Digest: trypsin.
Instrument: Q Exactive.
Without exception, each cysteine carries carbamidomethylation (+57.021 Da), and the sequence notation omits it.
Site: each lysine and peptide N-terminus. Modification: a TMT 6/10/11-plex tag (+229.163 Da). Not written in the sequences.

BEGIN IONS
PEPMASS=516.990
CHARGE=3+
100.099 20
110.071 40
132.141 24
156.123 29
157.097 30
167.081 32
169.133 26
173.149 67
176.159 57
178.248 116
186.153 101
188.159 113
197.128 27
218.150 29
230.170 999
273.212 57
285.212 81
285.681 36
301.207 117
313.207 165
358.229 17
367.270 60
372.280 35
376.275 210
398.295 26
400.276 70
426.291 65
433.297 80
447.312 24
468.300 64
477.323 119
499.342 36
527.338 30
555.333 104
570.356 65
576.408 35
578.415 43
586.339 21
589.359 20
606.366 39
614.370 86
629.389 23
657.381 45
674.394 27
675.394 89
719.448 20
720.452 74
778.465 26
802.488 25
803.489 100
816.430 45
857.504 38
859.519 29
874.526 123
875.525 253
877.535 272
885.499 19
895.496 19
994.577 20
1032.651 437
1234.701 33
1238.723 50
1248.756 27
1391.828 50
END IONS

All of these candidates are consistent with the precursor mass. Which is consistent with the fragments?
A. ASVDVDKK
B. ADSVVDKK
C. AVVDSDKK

C, peptide AVVDSDKK.

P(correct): 98%
Peak identities:
y1+ +K 376.28
y2++ +K 367.27
y4++ +SD 468.30
y7+ +VVD 1248.76
b1+ +A 301.21
b2+ +V 400.28
b3+ +V 499.34
b4+ +D 614.37
b6+ +SD 816.43
a1+ 273.21
a2+ 372.28
intact tag 230.17